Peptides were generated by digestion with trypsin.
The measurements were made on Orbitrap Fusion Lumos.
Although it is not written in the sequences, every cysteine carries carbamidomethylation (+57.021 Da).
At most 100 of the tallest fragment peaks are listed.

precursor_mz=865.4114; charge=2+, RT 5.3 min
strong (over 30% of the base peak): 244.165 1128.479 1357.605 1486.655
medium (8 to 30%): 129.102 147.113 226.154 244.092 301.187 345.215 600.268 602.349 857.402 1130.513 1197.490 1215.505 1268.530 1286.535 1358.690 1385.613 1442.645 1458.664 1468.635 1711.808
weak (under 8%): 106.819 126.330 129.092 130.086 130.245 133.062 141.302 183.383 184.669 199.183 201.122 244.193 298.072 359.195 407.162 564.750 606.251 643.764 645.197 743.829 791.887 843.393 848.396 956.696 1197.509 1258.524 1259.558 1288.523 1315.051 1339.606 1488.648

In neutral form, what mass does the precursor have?
Computed: 1728.808 Da. Method: (m/z − 1.00728) × 2.

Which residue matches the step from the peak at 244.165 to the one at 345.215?
Observed 101.050, residue mass 101.048, matched to threonine (T).

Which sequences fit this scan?
EGGEARPCVGDSAVTPK (confidence 0.99)

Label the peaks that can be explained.
y2 = 244.17; b11 = 1128.48; a14 = 1357.61; b15 = 1486.66; b13 = 1286.54; a15 = 1458.66; y3 = 345.22; b14 = 1385.61; y1 = 147.11; y2-H2O = 226.15; b15-H2O = 1468.64; b6 = 600.27; b12 = 1215.51; y1-H2O = 129.10; b12-H2O = 1197.49; y6 = 602.35; b3 = 244.09; b13-H2O = 1268.53; y1-NH3 = 130.09; b15^2 = 743.83; b13^2 = 643.76; b11^2 = 564.75; int(VT) = 201.12; y16-H2O^2 = 791.89; int(SAVT) = 359.20

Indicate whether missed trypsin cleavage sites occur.
No, none.

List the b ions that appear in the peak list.
b3, b6, b11, b12, b13, b14 and b15.